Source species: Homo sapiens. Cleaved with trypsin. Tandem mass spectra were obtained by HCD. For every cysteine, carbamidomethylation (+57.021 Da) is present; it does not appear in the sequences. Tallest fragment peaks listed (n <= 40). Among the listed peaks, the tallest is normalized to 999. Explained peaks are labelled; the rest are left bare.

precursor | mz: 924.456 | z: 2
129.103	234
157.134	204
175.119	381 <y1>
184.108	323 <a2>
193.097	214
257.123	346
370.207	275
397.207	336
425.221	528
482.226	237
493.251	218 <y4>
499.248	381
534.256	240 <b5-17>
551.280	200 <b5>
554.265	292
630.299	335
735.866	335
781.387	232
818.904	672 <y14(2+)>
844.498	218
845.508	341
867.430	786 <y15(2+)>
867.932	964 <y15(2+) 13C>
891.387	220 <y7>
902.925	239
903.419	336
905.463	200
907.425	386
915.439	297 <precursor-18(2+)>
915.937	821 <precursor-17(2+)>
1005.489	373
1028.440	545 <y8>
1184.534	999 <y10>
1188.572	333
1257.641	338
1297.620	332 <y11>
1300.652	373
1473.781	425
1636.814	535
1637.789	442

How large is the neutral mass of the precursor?
A neutral mass of 1846.897 Da follows from (m/z − 1.00728) × 2.

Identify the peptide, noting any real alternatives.
1. NPPELIGVHCTHGFNR [99%]